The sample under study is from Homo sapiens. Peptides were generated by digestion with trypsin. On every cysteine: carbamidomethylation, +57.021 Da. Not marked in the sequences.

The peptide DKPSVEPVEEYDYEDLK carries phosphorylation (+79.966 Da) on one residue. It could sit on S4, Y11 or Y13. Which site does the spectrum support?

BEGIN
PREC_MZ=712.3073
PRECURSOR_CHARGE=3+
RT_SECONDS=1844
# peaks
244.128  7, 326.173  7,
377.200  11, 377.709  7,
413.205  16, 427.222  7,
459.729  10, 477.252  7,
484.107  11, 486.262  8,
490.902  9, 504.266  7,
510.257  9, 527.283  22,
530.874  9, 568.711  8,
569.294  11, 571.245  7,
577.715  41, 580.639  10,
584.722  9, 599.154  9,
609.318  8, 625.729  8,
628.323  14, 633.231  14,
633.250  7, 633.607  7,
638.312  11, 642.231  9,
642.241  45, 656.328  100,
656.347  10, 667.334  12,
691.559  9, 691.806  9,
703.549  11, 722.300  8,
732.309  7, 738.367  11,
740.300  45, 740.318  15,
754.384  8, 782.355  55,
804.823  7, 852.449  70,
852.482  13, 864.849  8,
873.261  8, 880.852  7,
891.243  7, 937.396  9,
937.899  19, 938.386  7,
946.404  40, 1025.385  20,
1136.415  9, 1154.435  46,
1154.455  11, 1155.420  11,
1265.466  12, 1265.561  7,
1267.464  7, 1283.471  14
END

Site = Y11; peptide = DKPSVEPVEEY(+79.97)DYEDLK. Putting the modification on Y11 matches y5 at 667.334 and y6 at 782.355; putting it on Y13 does not. Ion(s) b6 at 656.328, b8 at 852.449 and y8 at 1154.435: match for Y11, no match for S4.

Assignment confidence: secure, 99%
Peak identities: 656.328 (b6), 852.449 (b8), 782.355 (y6), 1154.435 (y8), 642.241 (y9^2), 740.300 (y11^2), 577.715 (y8^2), 946.404 (y15^2), 527.283 (b5), 1025.385 (y7), 937.899 (y15-17^2), 413.205 (internal-PSVE), 633.231 (y9-18^2), 1283.471 (y9), 1265.466 (y9-18), 667.334 (y5), 638.312 (b6-18), 937.396 (y15-18^2), 510.257 (b5-17), 1136.415 (y8-18), 568.711 (y8-18^2), 486.262 (y4-18), 880.852 (b14^2), 244.128 (b2), 504.266 (y4), 804.823 (y12^2), 326.173 (internal-VEP)